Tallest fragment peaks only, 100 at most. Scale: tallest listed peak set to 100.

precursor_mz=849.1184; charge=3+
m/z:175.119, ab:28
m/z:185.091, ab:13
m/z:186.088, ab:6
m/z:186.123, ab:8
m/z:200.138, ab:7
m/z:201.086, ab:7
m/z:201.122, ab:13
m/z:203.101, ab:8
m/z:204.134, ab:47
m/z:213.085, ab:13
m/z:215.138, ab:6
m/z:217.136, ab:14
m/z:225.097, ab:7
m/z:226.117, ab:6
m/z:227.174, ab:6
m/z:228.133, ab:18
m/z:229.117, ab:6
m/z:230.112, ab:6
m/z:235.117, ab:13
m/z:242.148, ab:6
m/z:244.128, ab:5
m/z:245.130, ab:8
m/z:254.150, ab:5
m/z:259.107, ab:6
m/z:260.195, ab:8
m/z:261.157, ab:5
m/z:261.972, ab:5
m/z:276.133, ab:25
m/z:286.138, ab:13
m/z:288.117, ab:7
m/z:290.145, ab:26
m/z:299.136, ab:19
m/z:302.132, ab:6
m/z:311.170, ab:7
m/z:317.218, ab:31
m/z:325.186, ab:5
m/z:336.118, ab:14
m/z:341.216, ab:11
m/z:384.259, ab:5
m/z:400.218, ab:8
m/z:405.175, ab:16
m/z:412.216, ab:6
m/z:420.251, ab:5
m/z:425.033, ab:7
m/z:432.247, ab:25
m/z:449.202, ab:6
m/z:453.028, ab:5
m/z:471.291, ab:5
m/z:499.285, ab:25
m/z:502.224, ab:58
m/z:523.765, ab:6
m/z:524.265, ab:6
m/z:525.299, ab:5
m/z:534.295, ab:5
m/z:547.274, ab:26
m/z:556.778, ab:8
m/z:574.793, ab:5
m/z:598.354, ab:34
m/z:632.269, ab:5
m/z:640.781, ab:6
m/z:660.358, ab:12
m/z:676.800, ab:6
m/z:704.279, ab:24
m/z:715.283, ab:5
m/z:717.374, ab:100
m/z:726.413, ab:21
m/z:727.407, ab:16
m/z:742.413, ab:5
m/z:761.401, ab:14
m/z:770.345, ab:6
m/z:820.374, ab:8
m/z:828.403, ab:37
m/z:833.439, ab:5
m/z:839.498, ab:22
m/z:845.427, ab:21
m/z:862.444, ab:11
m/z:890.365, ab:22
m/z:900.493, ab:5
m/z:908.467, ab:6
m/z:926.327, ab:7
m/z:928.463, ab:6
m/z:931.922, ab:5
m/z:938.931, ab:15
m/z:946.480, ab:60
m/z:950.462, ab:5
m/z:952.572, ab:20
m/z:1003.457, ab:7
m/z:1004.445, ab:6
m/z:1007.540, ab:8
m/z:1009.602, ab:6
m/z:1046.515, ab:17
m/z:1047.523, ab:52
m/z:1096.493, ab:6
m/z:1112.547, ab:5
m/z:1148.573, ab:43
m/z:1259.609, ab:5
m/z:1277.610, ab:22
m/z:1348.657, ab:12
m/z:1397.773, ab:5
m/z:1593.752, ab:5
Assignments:
y7: 717.374
y9: 946.480
y10: 1047.523
y2: 204.134
y11: 1148.573
y8-NH3: 828.403
b6: 598.354
y3: 317.218
y5: 547.274
y4: 432.247
b5: 499.285
b8: 839.498
y12: 1277.610
b7: 726.413
y8: 845.427
b9: 952.572
internal-VQ: 228.133
internal-LD-CO: 201.122
internal-TT-H2O: 185.091
internal-GLD: 286.138
y13: 1348.657
y6: 660.358
internal-VQL: 341.216
b4: 400.218
internal-TT: 203.101
y2-H2O: 186.123
internal-SAE: 288.117
internal-VQ-CO: 200.138
internal-AE: 201.086
internal-LD: 229.117
b10: 1009.602
y10^2+: 524.265
y9-H2O: 928.463
internal-AET: 302.132
internal-TQ: 230.112
internal-QG: 186.088
internal-LL: 227.174
internal-QL: 242.148
internal-KGVV: 384.259
a5: 471.291
b8^2+: 420.251
b3-H2O: 325.186
internal-DK: 244.128
y11^2+: 574.793
b14: 1397.773
y12-H2O: 1259.609
y16: 1593.752
Proposed peptide: VDKGVVQLLGTSAETTTQGLDDLGK (99%)
PTMs: none
Molecular formula: C108H185N29O41
Bonds covered: 19 of 24
Apparently also in the isolation window: FQEVPHEGPMC[+57.0215]DLLWSDPDDR/3 at m/z 848.37, with y1 175.119, b2 276.133, y2 290.145, b3 405.175, y4 502.224, y6 704.279, y7 890.365

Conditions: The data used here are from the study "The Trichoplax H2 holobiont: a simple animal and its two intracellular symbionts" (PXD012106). This sample is of Trichoplax sp. H2 origin. The sample: material: whole animals. Proteolytic enzyme: trypsin. For these measurements the instrument was Q Exactive and fragmentation was done by HCD.